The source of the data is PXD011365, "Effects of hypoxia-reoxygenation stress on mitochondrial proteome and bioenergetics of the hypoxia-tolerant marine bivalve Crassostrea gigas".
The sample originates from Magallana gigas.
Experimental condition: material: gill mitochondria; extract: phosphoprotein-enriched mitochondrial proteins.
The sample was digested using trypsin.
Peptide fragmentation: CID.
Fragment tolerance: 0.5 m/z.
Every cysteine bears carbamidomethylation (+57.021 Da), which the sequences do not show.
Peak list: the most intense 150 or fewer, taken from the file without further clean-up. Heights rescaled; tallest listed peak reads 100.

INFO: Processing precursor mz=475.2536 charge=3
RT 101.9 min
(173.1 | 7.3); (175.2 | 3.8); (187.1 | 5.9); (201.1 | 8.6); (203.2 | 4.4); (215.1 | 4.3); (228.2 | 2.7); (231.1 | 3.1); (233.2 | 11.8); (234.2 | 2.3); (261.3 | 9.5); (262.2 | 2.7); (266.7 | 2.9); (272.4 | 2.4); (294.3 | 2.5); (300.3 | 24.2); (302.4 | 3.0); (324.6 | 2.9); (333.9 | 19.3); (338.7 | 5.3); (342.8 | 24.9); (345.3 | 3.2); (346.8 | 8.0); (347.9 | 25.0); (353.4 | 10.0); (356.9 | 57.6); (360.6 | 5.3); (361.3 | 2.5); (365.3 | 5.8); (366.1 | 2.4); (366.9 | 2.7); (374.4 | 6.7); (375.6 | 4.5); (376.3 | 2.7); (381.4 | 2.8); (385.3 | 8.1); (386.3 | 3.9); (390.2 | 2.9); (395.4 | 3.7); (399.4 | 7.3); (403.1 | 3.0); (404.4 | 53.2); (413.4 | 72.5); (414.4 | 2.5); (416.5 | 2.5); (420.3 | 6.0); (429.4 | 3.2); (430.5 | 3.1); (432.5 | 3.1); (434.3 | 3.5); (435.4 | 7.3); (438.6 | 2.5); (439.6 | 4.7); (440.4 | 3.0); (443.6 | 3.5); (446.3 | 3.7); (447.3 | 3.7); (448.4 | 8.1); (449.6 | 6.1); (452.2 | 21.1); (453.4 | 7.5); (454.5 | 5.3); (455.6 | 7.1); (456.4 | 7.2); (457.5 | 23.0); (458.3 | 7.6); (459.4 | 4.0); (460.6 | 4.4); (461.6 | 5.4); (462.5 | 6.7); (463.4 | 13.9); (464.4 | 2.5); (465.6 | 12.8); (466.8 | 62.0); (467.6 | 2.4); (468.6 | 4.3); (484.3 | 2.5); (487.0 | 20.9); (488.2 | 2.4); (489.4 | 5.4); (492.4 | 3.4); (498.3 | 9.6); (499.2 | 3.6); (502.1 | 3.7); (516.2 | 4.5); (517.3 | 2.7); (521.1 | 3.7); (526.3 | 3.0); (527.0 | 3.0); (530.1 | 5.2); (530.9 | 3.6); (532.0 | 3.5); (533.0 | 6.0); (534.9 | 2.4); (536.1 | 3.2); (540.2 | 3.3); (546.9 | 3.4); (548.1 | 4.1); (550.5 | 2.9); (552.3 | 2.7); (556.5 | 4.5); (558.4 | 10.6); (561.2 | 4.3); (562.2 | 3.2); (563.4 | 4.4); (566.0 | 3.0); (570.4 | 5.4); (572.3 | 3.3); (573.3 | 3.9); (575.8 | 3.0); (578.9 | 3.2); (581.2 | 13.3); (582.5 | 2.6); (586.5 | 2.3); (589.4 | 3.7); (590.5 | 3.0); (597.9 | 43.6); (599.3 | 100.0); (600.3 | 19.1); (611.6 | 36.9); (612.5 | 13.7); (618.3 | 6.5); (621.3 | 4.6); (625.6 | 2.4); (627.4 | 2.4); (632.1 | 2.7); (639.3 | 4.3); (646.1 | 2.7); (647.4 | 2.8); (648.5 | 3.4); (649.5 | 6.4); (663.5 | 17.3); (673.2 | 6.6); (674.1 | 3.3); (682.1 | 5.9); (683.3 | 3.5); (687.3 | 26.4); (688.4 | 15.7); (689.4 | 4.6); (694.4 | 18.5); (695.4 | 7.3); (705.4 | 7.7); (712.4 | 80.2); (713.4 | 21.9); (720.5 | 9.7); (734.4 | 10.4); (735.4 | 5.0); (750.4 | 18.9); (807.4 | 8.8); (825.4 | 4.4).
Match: EKEDPLLFSAFK, very strong, 99%
Mods: none
Formula: C67H102N14O20
Precursor error: -0.4 ppm
Cleavages seen: 3 of 11
Measured neutral mass: 1422.739 Da
Residues whose order the peaks leave open: E1-L6, L7-F8, A10-K12
Fragment ions: [(599.3, "y5 or b5"), (712.4, "y6"), (413.4, "y7++ or b7++"), (356.9, "y6++ or b6++"), (404.4, "b7-H2O++ or y7-H2O++"), (347.9, "b6-H2O++ or y6-H2O++"), (300.3, "b5++ or y5++"), (713.4, "y6 iso1"), (452.2, "y4"), (487.0, "b8++"), (694.4, "b6-H2O or y6-H2O"), (807.4, "b7-H2O or y7-H2O"), (453.4, "y4 iso1"), (365.3, "y3")]